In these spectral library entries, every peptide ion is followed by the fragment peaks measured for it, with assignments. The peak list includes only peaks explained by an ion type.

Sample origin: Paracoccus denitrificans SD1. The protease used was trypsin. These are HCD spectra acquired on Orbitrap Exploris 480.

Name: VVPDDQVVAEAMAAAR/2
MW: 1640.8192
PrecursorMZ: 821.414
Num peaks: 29
171.149 29 a2
175.119 8 y1
185.092 5 internal PD-28
199.144 11 b2
213.087 13 internal PD
244.093 4 internal DQ
246.156 4 y2
317.193 5 y3
328.114 24 internal PDD
343.162 4 internal DQV
388.230 8 y4
456.172 41 internal PDDQ
519.270 10 y5
555.241 46 internal PDDQV
590.308 19 y6
626.316 4 a6
654.309 19 b6
713.348 4 y14-18^2+
713.838 6 y14-17^2+
719.350 26 y7
722.348 55 y14^2+
771.886 5 y15^2+
790.387 69 y8
889.455 100 y9
988.525 31 y10
1116.584 11 y11
1231.610 13 y12
1346.633 11 y13
1443.690 35 y14
Probability: 0.99

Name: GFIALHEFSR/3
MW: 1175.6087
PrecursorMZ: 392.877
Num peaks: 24
86.097 79 immonium L/I
110.072 27 immonium H
120.081 85 immonium F
157.134 23 internal IA-28
175.119 9 y1
177.102 100 a2
185.128 20 internal IA
205.097 15 b2
223.155 3 internal LH-28
233.165 5 internal FI-28
251.150 6 internal LH
261.157 2 internal FI
262.150 3 y2
267.108 3 internal HE
322.188 6 internal ALH
338.164 82 y5^2+
394.706 23 y6^2+
409.220 15 y3
430.224 39 y7^2+
486.767 21 y8^2+
538.261 36 y4
675.320 33 y5
788.405 13 y6
859.442 9 y7
Probability: 0.99

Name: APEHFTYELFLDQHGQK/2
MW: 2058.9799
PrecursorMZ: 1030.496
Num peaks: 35
169.097 16 b2
249.098 17 internal EH-18
267.108 35 internal EH
285.135 33 internal HF
332.193 59 y3
364.160 16 internal PEH
407.203 36 a4
435.199 62 b4
469.251 56 y4
554.273 46 a5
580.283 31 y5-17
582.266 68 b5
597.311 66 y5
683.315 30 b6
712.336 45 y6
825.420 44 y7
846.375 25 b7
873.421 22 y14-17^2+
881.930 78 y14^2+
957.437 25 b16^2+
972.485 47 y8
975.414 34 b8
994.978 18 y16^2+
995.480 26 y16^2+ 13C
1021.498 39 precursor-18^2+
1021.990 55 precursor-17^2+
1085.573 40 y9
1088.505 37 b9
1214.617 44 y10
1235.573 31 b10
1348.663 18 b11
1377.682 51 y11
1463.689 37 b12
1478.724 100 y12
1625.795 71 y13
Probability: 0.99